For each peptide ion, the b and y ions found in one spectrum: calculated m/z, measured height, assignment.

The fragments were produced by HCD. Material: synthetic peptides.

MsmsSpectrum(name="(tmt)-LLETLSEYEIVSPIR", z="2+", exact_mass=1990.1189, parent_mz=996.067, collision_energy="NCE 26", peakList=[(175.119, 280, "y1"), (343.254, 999, "b1"), (385.256, 230, "y3"), (456.338, 609, "b2"), (472.288, 440, "y4"), (571.356, 150, "y5"), (585.381, 789, "b3"), (684.440, 400, "y6"), (686.429, 410, "b4"), (799.513, 500, "b5"), (813.483, 90, "y7"), (886.545, 200, "b6"), (976.546, 360, "y8"), (1015.587, 310, "b7"), (1105.589, 120, "y9"), (1178.651, 80, "b8"), (1192.621, 470, "y10"), (1305.705, 190, "y11"), (1307.693, 330, "b9"), (1406.753, 390, "y12"), (1420.777, 160, "b10"), (1519.846, 240, "b11"), (1535.795, 270, "y13"), (1606.878, 120, "b12"), (1648.879, 370, "y14"), (1817.015, 40, "b14")])

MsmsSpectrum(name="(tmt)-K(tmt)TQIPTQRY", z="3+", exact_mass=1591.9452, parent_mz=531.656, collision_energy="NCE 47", peakList=[(182.081, 200, "y1"), (294.218, 70, "b1++"), (338.182, 60, "y2"), (344.742, 200, "b2++"), (408.771, 999, "b3++"), (465.313, 310, "b4++"), (466.241, 150, "y3"), (513.839, 20, "b5++"), (564.363, 60, "b6++"), (567.289, 80, "y4"), (587.428, 60, "b1"), (628.392, 40, "b7++"), (664.341, 340, "y5"), (688.476, 50, "b2"), (777.425, 60, "y6"), (816.534, 120, "b3"), (905.484, 40, "y7"), (929.618, 20, "b4"), (1006.532, 50, "y8")])

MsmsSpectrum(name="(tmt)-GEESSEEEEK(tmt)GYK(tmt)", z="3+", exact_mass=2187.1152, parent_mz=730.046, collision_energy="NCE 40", peakList=[(287.192, 60, "b1"), (376.276, 939, "y1"), (477.313, 480, "y4++"), (539.339, 240, "y2"), (541.834, 440, "y5++"), (596.361, 999, "y3"), (606.355, 300, "y6++"), (632.309, 529, "b4"), (670.877, 190, "y7++"), (719.341, 260, "b5"), (735.398, 110, "y8++"), (778.914, 210, "y9++"), (796.888, 210, "b10++"), (825.399, 170, "b11++"), (848.383, 340, "b6"), (906.931, 150, "b12++"), (953.618, 160, "y4"), (977.426, 360, "b7"), (1106.469, 290, "b8"), (1235.511, 220, "b9")])

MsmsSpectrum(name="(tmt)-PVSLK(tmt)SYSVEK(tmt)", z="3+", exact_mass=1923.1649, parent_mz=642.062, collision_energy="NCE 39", peakList=[(327.223, 50, "b1"), (376.276, 999, "y1"), (426.291, 519, "b2"), (492.336, 450, "b5++"), (505.318, 579, "y2"), (513.323, 360, "b3"), (535.852, 380, "b6++"), (604.387, 330, "y3"), (617.384, 320, "b7++"), (626.407, 240, "b4"), (649.890, 190, "y7++"), (660.900, 340, "b8++"), (691.419, 519, "y4"), (706.432, 220, "y8++"), (710.434, 140, "b9++"), (749.948, 470, "y9++"), (774.956, 250, "b10++"), (799.482, 120, "y10++"), (854.482, 230, "y5"), (941.514, 400, "y6"), (1320.793, 30, "b8"), (1411.856, 30, "y8")])

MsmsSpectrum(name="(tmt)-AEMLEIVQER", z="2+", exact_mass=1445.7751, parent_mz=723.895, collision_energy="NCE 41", peakList=[(175.119, 539, "y1"), (301.207, 210, "b1"), (304.162, 70, "y2"), (430.250, 390, "b2"), (432.220, 140, "y3"), (531.289, 90, "y4"), (561.290, 440, "b3"), (644.373, 220, "y5"), (674.374, 380, "b4"), (773.415, 70, "y6"), (803.417, 999, "b5"), (886.499, 80, "y7"), (916.501, 260, "b6"), (1015.570, 70, "b7"), (1017.540, 140, "y8"), (1143.628, 10, "b8"), (1146.582, 90, "y9")])

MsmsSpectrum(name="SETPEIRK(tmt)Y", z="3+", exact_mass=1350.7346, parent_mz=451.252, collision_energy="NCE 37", peakList=[(182.081, 110, "y1"), (217.082, 430, "b2"), (348.224, 50, "y3++"), (404.766, 639, "y4++"), (469.287, 290, "y5++"), (517.813, 999, "y6++"), (539.339, 170, "y2"), (568.337, 649, "y7++"), (632.859, 30, "y8++")])

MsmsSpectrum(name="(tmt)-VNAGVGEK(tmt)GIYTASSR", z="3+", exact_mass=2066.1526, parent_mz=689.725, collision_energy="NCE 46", peakList=[(175.119, 999, "y1"), (262.151, 220, "y2"), (329.239, 819, "b1"), (349.183, 180, "y3"), (420.220, 270, "y4"), (443.282, 989, "b2"), (514.319, 410, "b3"), (521.268, 250, "y5"), (571.340, 969, "b4"), (606.351, 80, "y9++"), (607.369, 210, "b8++"), (635.880, 519, "b9++"), (670.409, 340, "b5"), (684.331, 320, "y6"), (692.422, 160, "b10++"), (699.383, 70, "y11++"), (727.430, 210, "b6"), (773.953, 60, "b11++"), (777.428, 90, "y13++"), (797.415, 70, "y7"), (812.946, 40, "y14++"), (854.437, 370, "y8"), (856.473, 300, "b7"), (869.968, 60, "y15++"), (1211.695, 70, "y9"), (1397.759, 150, "y11"), (1738.929, 50, "y15")])

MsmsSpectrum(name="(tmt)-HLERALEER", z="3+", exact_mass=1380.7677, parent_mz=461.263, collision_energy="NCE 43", peakList=[(175.119, 999, "y1"), (184.118, 140, "b1++"), (304.162, 659, "y2"), (367.229, 829, "b1"), (383.232, 220, "b4++"), (387.217, 110, "y6++"), (418.751, 70, "b5++"), (433.204, 170, "y3"), (475.293, 80, "b6++"), (480.313, 200, "b2"), (508.280, 130, "y8++"), (539.814, 190, "b7++"), (546.288, 180, "y4"), (604.335, 90, "b8++"), (609.356, 120, "b3"), (617.325, 300, "y5")])

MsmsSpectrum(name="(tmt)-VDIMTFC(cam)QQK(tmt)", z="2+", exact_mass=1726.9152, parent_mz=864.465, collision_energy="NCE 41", peakList=[(329.239, 160, "b1"), (376.276, 200, "y1"), (444.266, 999, "b2"), (504.334, 110, "y2"), (557.350, 270, "b3"), (632.393, 70, "y3"), (688.390, 210, "b4"), (789.438, 80, "b5"), (792.424, 90, "y4"), (936.506, 40, "b6"), (939.492, 60, "y5"), (1040.540, 30, "y6"), (1096.537, 20, "b7"), (1171.580, 30, "y7")])

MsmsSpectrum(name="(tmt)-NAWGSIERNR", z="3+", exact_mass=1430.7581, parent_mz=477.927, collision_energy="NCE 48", peakList=[(175.119, 440, "y1"), (223.135, 100, "y3++"), (289.162, 230, "y2"), (344.213, 999, "b1"), (387.714, 10, "y6++"), (415.250, 619, "b2"), (445.263, 20, "y3"), (509.265, 30, "y8++"), (544.783, 20, "y9++"), (601.330, 100, "b3"), (629.331, 20, "b9++"), (658.351, 170, "b4"), (745.383, 70, "b5"), (831.443, 20, "y7")])

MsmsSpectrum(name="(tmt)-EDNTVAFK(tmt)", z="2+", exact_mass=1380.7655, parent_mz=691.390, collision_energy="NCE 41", peakList=[(359.213, 390, "b1"), (376.276, 709, "y1"), (474.240, 999, "b2"), (523.344, 609, "y2"), (588.283, 490, "b3"), (594.381, 859, "y3"), (689.330, 809, "b4"), (693.450, 300, "y4"), (788.399, 709, "b5"), (794.497, 160, "y5"), (859.436, 609, "b6"), (908.540, 240, "y6"), (1006.504, 220, "b7"), (1023.567, 150, "y7")])